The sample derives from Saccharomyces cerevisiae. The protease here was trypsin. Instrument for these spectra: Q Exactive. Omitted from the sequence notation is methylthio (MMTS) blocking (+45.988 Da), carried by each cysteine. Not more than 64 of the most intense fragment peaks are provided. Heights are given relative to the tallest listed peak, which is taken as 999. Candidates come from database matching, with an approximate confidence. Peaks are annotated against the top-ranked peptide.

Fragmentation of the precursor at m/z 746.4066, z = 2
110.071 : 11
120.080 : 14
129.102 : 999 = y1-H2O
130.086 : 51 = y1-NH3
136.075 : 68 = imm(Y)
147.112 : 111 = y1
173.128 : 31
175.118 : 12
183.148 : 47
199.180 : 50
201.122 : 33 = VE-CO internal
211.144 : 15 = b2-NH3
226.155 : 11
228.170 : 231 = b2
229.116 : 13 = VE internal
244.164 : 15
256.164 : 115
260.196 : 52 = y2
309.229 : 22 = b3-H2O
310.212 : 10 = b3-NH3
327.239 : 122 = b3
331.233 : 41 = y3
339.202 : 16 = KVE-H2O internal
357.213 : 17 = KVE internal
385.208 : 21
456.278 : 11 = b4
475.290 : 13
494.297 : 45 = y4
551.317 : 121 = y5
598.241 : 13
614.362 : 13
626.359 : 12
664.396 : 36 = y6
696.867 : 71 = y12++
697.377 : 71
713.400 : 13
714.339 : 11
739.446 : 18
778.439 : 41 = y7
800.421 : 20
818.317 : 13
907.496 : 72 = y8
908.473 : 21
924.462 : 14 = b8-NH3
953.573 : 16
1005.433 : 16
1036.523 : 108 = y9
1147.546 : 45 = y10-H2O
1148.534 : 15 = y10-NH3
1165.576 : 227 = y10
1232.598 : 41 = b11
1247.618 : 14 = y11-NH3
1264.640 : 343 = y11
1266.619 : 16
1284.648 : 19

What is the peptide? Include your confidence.
- VKVEEENIGYALK | 99%

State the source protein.
Alpha-factor-transporting ATPase (STE6, P12866), residues 672 to 684.